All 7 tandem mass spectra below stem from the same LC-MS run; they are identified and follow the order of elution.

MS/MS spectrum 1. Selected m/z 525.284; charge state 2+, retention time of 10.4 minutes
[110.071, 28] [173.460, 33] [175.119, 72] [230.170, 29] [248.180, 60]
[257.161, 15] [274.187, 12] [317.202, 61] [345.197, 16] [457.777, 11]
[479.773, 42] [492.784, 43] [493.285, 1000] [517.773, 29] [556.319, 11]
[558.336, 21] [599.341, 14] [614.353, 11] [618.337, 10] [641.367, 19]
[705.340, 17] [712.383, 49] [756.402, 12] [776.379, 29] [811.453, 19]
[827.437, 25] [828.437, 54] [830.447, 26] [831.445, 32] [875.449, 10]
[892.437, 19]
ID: [+229.1629]-DM[+15.9949]AAAAVR (prob. 0.90)
Explained peaks:
[110.071, 28][n/a] [173.460, 33][n/a] [175.119, 72][y1] [230.170, 29][tag ion] [248.180, 60][n/a]
[257.161, 15][y2-NH3] [274.187, 12][y2] [317.202, 61][a1] [345.197, 16][b1] [457.777, 11][n/a]
[479.773, 42][n/a] [492.784, 43][n/a] [493.285, 1000][prec-CH4SO^2+] [517.773, 29][n/a] [556.319, 11][n/a]
[558.336, 21][y6] [599.341, 14][n/a] [614.353, 11][n/a] [618.337, 10][n/a] [641.367, 19][y7-CH4SO]
[705.340, 17][b5] [712.383, 49][b6-CH4SO] [756.402, 12][n/a] [776.379, 29][b6] [811.453, 19][b7-CH4SO]
[827.437, 25][n/a] [828.437, 54][n/a] [830.447, 26][n/a] [831.445, 32][n/a] [875.449, 10][b7]
[892.437, 19][n/a]

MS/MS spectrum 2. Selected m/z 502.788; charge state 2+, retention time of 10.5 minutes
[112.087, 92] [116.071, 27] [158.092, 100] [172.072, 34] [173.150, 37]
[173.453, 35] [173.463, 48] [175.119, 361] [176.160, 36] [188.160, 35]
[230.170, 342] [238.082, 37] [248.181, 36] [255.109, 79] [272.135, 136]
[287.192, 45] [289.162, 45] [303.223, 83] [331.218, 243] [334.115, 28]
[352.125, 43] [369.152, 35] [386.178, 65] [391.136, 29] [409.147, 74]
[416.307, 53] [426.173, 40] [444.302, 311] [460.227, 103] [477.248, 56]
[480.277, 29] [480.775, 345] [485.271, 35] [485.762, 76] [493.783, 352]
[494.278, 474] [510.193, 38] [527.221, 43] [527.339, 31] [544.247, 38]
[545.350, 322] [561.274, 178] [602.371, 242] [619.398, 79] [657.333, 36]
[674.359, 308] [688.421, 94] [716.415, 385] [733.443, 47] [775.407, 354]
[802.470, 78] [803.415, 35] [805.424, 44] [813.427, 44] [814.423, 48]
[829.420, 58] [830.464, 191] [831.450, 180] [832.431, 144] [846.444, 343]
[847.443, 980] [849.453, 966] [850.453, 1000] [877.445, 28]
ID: [+229.1629]-TLTGNNR (prob. 0.99)
Explained peaks:
[112.087, 92][Imm-R-NH3] [116.071, 27][n/a] [158.092, 100][y1-NH3] [172.072, 34][n/a] [173.150, 37][n/a]
[173.453, 35][n/a] [173.463, 48][n/a] [175.119, 361][y1] [176.160, 36][n/a] [188.160, 35][n/a]
[230.170, 342][tag ion] [238.082, 37][n/a] [248.181, 36][n/a] [255.109, 79][n/a] [272.135, 136][y2-NH3]
[287.192, 45][n/a] [289.162, 45][y2] [303.223, 83][a1] [331.218, 243][b1] [334.115, 28][n/a]
[352.125, 43][n/a] [369.152, 35][n/a] [386.178, 65][y3-NH3] [391.136, 29][n/a] [409.147, 74][n/a]
[416.307, 53][a2] [426.173, 40][n/a] [444.302, 311][b2] [460.227, 103][y4] [477.248, 56][n/a]
[480.277, 29][n/a] [480.775, 345][n/a] [485.271, 35][n/a] [485.762, 76][n/a] [493.783, 352][prec-H2O^2+]
[494.278, 474][prec-NH3^2+] [510.193, 38][n/a] [527.221, 43][n/a] [527.339, 31][b3-H2O] [544.247, 38][y5-NH3]
[545.350, 322][b3] [561.274, 178][y5] [602.371, 242][b4] [619.398, 79][n/a] [657.333, 36][y6-NH3]
[674.359, 308][y6] [688.421, 94][a5] [716.415, 385][b5] [733.443, 47][n/a] [775.407, 354][n/a]
[802.470, 78][n/a] [803.415, 35][n/a] [805.424, 44][n/a] [813.427, 44][b6-NH3] [814.423, 48][n/a]
[829.420, 58][n/a] [830.464, 191][b6] [831.450, 180][n/a] [832.431, 144][n/a] [846.444, 343][n/a]
[847.443, 980][n/a] [849.453, 966][n/a] [850.453, 1000][n/a] [877.445, 28][n/a]

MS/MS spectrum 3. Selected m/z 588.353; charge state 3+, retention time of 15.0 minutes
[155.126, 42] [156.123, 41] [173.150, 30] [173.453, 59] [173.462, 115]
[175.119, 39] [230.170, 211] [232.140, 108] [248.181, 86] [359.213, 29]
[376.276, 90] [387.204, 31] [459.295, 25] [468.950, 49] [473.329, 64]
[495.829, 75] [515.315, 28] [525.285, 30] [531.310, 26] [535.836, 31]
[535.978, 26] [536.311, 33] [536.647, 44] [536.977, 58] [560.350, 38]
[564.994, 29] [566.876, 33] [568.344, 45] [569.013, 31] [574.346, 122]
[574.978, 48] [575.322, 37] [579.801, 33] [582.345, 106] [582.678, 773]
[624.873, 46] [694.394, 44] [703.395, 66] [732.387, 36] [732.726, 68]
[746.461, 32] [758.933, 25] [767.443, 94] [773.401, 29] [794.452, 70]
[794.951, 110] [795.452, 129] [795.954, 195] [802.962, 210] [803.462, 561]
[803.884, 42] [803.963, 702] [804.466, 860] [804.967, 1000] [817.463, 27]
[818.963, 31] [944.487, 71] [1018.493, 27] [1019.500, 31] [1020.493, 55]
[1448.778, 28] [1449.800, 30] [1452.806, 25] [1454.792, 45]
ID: [+229.1629]-EREEWAK[+229.1629]K[+229.1629] (prob. 0.95)
Explained peaks:
[155.126, 42][n/a] [156.123, 41][n/a] [173.150, 30][n/a] [173.453, 59][n/a] [173.462, 115][n/a]
[175.119, 39][n/a] [230.170, 211][tag ion] [232.140, 108][n/a] [248.181, 86][n/a] [359.213, 29][b1]
[376.276, 90][y1] [387.204, 31][b4^2+] [459.295, 25][n/a] [468.950, 49][y7^3+] [473.329, 64][n/a]
[495.829, 75][y4^2+] [515.315, 28][b2] [525.285, 30][n/a] [531.310, 26][n/a] [535.836, 31][n/a]
[535.978, 26][n/a] [536.311, 33][n/a] [536.647, 44][n/a] [536.977, 58][n/a] [560.350, 38][y5^2+]
[564.994, 29][n/a] [566.876, 33][n/a] [568.344, 45][n/a] [569.013, 31][n/a] [574.346, 122][n/a]
[574.978, 48][n/a] [575.322, 37][n/a] [579.801, 33][n/a] [582.345, 106][prec-H2O^3+] [582.678, 773][prec-NH3^3+]
[624.873, 46][y6^2+] [694.394, 44][b7^2+] [703.395, 66][n/a] [732.387, 36][n/a] [732.726, 68][n/a]
[746.461, 32][n/a] [758.933, 25][n/a] [767.443, 94][n/a] [773.401, 29][b4] [794.452, 70][n/a]
[794.951, 110][n/a] [795.452, 129][n/a] [795.954, 195][n/a] [802.962, 210][n/a] [803.462, 561][n/a]
[803.884, 42][n/a] [803.963, 702][n/a] [804.466, 860][n/a] [804.967, 1000][n/a] [817.463, 27][n/a]
[818.963, 31][n/a] [944.487, 71][n/a] [1018.493, 27][n/a] [1019.500, 31][n/a] [1020.493, 55][n/a]
[1448.778, 28][n/a] [1449.800, 30][n/a] [1452.806, 25][n/a] [1454.792, 45][n/a]

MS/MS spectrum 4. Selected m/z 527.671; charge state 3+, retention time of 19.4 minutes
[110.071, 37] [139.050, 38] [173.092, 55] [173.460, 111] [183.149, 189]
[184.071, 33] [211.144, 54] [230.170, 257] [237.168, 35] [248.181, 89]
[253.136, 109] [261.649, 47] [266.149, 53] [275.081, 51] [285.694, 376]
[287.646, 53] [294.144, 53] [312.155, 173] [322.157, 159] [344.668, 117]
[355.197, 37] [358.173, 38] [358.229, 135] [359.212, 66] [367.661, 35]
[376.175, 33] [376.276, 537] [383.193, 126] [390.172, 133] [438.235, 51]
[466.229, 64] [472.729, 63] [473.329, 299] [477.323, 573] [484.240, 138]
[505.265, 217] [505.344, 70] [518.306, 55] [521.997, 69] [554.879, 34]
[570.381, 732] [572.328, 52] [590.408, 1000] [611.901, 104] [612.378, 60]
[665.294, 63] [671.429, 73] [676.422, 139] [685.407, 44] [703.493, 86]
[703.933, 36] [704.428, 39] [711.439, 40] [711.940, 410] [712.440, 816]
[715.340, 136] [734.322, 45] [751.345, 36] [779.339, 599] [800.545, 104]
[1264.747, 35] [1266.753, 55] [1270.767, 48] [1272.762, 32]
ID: [+229.1629]-ENVLYK[+229.1629]K[+229.1629] (prob. 0.90)
Explained peaks:
[110.071, 37][n/a] [139.050, 38][n/a] [173.092, 55][n/a] [173.460, 111][n/a] [183.149, 189][n/a]
[184.071, 33][n/a] [211.144, 54][n/a] [230.170, 257][tag ion] [237.168, 35][n/a] [248.181, 89][n/a]
[253.136, 109][n/a] [261.649, 47][n/a] [266.149, 53][n/a] [275.081, 51][n/a] [285.694, 376][n/a]
[287.646, 53][n/a] [294.144, 53][n/a] [312.155, 173][n/a] [322.157, 159][n/a] [344.668, 117][n/a]
[355.197, 37][n/a] [358.173, 38][n/a] [358.229, 135][n/a] [359.212, 66][b1] [367.661, 35][n/a]
[376.175, 33][n/a] [376.276, 537][y1] [383.193, 126][n/a] [390.172, 133][n/a] [438.235, 51][n/a]
[466.229, 64][n/a] [472.729, 63][n/a] [473.329, 299][n/a] [477.323, 573][n/a] [484.240, 138][n/a]
[505.265, 217][n/a] [505.344, 70][y4^2+] [518.306, 55][n/a] [521.997, 69][prec-NH3^3+] [554.879, 34][y5^2+]
[570.381, 732][n/a] [572.328, 52][b3] [590.408, 1000][n/a] [611.901, 104][y6^2+] [612.378, 60][n/a]
[665.294, 63][n/a] [671.429, 73][n/a] [676.422, 139][n/a] [685.407, 44][b4] [703.493, 86][n/a]
[703.933, 36][n/a] [704.428, 39][n/a] [711.439, 40][n/a] [711.940, 410][n/a] [712.440, 816][n/a]
[715.340, 136][n/a] [734.322, 45][n/a] [751.345, 36][n/a] [779.339, 599][n/a] [800.545, 104][n/a]
[1264.747, 35][n/a] [1266.753, 55][n/a] [1270.767, 48][n/a] [1272.762, 32][n/a]

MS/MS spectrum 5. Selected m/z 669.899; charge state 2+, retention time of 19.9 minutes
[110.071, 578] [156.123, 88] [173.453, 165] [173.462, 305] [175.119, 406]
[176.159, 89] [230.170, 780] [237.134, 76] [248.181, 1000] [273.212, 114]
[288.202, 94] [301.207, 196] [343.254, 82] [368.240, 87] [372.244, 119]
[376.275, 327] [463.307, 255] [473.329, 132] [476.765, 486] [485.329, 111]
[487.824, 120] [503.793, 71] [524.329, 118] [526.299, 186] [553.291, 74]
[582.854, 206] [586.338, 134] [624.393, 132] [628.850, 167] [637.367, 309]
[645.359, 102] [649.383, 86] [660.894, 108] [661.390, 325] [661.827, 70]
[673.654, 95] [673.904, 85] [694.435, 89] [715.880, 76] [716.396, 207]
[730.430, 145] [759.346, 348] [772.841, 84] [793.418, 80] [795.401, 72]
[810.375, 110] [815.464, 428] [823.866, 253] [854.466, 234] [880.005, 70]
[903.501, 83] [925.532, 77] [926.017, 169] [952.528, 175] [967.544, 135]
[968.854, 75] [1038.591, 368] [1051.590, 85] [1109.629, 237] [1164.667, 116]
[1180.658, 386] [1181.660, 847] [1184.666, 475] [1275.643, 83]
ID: [+229.1629]-AALC[+57.0215]AVHVIR (prob. 0.99)
Explained peaks:
[110.071, 578][Imm-H] [156.123, 88][n/a] [173.453, 165][n/a] [173.462, 305][n/a] [175.119, 406][y1]
[176.159, 89][n/a] [230.170, 780][tag ion] [237.134, 76][n/a] [248.181, 1000][n/a] [273.212, 114][a1]
[288.202, 94][y2] [301.207, 196][b1] [343.254, 82][n/a] [368.240, 87][n/a] [372.244, 119][b2]
[376.275, 327][n/a] [463.307, 255][n/a] [473.329, 132][n/a] [476.765, 486][b7^2+] [485.329, 111][b3]
[487.824, 120][n/a] [503.793, 71][n/a] [524.329, 118][y4] [526.299, 186][b8^2+] [553.291, 74][n/a]
[582.854, 206][n/a] [586.338, 134][n/a] [624.393, 132][n/a] [628.850, 167][n/a] [637.367, 309][n/a]
[645.359, 102][b4] [649.383, 86][n/a] [660.894, 108][prec-H2O^2+] [661.390, 325][prec-NH3^2+] [661.827, 70][n/a]
[673.654, 95][n/a] [673.904, 85][n/a] [694.435, 89][y6] [715.880, 76][n/a] [716.396, 207][b5]
[730.430, 145][n/a] [759.346, 348][n/a] [772.841, 84][n/a] [793.418, 80][n/a] [795.401, 72][n/a]
[810.375, 110][n/a] [815.464, 428][b6] [823.866, 253][n/a] [854.466, 234][y7] [880.005, 70][n/a]
[903.501, 83][n/a] [925.532, 77][n/a] [926.017, 169][n/a] [952.528, 175][b7] [967.544, 135][y8]
[968.854, 75][n/a] [1038.591, 368][y9] [1051.590, 85][b8] [1109.629, 237][n/a] [1164.667, 116][b9]
[1180.658, 386][n/a] [1181.660, 847][n/a] [1184.666, 475][n/a] [1275.643, 83][n/a]

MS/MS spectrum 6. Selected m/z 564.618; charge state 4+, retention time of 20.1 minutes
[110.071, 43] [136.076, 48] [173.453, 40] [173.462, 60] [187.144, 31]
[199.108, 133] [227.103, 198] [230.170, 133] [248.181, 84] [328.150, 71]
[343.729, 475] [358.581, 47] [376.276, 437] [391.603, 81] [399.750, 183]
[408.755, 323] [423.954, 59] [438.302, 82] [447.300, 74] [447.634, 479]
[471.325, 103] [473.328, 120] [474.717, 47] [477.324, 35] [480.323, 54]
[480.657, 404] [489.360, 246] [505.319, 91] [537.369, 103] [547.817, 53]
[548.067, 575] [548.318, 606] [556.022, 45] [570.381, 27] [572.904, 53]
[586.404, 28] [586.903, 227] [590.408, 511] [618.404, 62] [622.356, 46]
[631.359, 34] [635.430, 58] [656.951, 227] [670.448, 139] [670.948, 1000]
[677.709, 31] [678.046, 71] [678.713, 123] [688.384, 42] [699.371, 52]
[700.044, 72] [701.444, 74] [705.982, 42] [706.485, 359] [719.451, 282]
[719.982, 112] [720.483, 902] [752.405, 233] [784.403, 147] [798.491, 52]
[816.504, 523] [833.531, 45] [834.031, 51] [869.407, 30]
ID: [+229.1629]-K[+229.1629]K[+229.1629]EVPAVPETLK[+229.1629] (prob. 0.99)
Explained peaks:
[110.071, 43][n/a] [136.076, 48][n/a] [173.453, 40][n/a] [173.462, 60][n/a] [187.144, 31][n/a]
[199.108, 133][int. PE-CO] [227.103, 198][int. PE] [230.170, 133][tag ion] [248.181, 84][n/a] [328.150, 71][int. PET]
[343.729, 475][n/a] [358.581, 47][b3^3+] [376.276, 437][y1] [391.603, 81][b4^3+] [399.750, 183][y5-H2O^2+]
[408.755, 323][y5^2+] [423.954, 59][b5^3+] [438.302, 82][n/a] [447.300, 74][n/a] [447.634, 479][b6^3+]
[471.325, 103][n/a] [473.328, 120][n/a] [474.717, 47][n/a] [477.324, 35][n/a] [480.323, 54][n/a]
[480.657, 404][b7^3+] [489.360, 246][y2] [505.319, 91][n/a] [537.369, 103][b3^2+] [547.817, 53][n/a]
[548.067, 575][n/a] [548.318, 606][n/a] [556.022, 45][b9^3+] [570.381, 27][n/a] [572.904, 53][n/a]
[586.404, 28][n/a] [586.903, 227][b4^2+] [590.408, 511][y3] [618.404, 62][n/a] [622.356, 46][n/a]
[631.359, 34][n/a] [635.430, 58][b5^2+] [656.951, 227][n/a] [670.448, 139][n/a] [670.948, 1000][b6^2+]
[677.709, 31][n/a] [678.046, 71][n/a] [678.713, 123][n/a] [688.384, 42][n/a] [699.371, 52][n/a]
[700.044, 72][n/a] [701.444, 74][y4-H2O] [705.982, 42][n/a] [706.485, 359][n/a] [719.451, 282][y4]
[719.982, 112][n/a] [720.483, 902][b7^2+] [752.405, 233][n/a] [784.403, 147][n/a] [798.491, 52][y5-H2O]
[816.504, 523][y5] [833.531, 45][b9^2+] [834.031, 51][b9^2+ isotope] [869.407, 30][n/a]

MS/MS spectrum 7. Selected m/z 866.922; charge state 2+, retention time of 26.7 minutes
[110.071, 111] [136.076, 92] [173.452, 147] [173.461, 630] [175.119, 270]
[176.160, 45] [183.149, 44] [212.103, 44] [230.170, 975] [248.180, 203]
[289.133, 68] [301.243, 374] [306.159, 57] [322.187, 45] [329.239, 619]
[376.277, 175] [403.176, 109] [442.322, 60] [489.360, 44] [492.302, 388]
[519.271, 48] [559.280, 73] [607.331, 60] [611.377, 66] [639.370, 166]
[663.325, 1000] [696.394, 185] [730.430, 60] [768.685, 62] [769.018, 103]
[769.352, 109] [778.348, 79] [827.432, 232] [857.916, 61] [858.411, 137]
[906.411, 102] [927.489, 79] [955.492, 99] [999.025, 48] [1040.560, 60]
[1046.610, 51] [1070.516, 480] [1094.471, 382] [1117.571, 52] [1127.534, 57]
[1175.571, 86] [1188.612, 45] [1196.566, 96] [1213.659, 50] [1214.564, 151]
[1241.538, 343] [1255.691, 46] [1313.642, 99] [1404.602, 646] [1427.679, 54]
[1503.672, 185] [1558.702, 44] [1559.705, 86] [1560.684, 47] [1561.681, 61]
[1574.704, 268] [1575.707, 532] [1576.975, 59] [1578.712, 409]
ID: [+229.1629]-VYFGMQDGSVNMR (prob. 0.99)
Explained peaks:
[110.071, 111][n/a] [136.076, 92][Imm-Y] [173.452, 147][n/a] [173.461, 630][n/a] [175.119, 270][y1]
[176.160, 45][n/a] [183.149, 44][n/a] [212.103, 44][n/a] [230.170, 975][tag ion] [248.180, 203][n/a]
[289.133, 68][y2-NH3] [301.243, 374][a1] [306.159, 57][y2] [322.187, 45][n/a] [329.239, 619][b1]
[376.277, 175][n/a] [403.176, 109][y3-NH3] [442.322, 60][n/a] [489.360, 44][n/a] [492.302, 388][b2]
[519.271, 48][y4] [559.280, 73][n/a] [607.331, 60][n/a] [611.377, 66][a3] [639.370, 166][b3]
[663.325, 1000][y6] [696.394, 185][b4] [730.430, 60][n/a] [768.685, 62][n/a] [769.018, 103][n/a]
[769.352, 109][n/a] [778.348, 79][y7] [827.432, 232][b5] [857.916, 61][prec-H2O^2+] [858.411, 137][prec-NH3^2+]
[906.411, 102][y8] [927.489, 79][a6] [955.492, 99][b6] [999.025, 48][n/a] [1040.560, 60][n/a]
[1046.610, 51][n/a] [1070.516, 480][b7] [1094.471, 382][y10] [1117.571, 52][n/a] [1127.534, 57][b8]
[1175.571, 86][n/a] [1188.612, 45][n/a] [1196.566, 96][b9-H2O] [1213.659, 50][n/a] [1214.564, 151][b9]
[1241.538, 343][y11] [1255.691, 46][n/a] [1313.642, 99][b10] [1404.602, 646][y12] [1427.679, 54][b11]
[1503.672, 185][n/a] [1558.702, 44][n/a] [1559.705, 86][n/a] [1560.684, 47][n/a] [1561.681, 61][n/a]
[1574.704, 268][n/a] [1575.707, 532][n/a] [1576.975, 59][n/a] [1578.712, 409][n/a]

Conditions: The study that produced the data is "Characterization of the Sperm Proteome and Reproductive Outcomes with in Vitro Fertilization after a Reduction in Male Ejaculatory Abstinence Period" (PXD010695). The material is from Homo sapiens. Conditions of this sample: material: sperm from semen; clinical group: normal. Proteins were cut into peptides with trypsin. Which instrument and fragmentation? Orbitrap Fusion and HCD.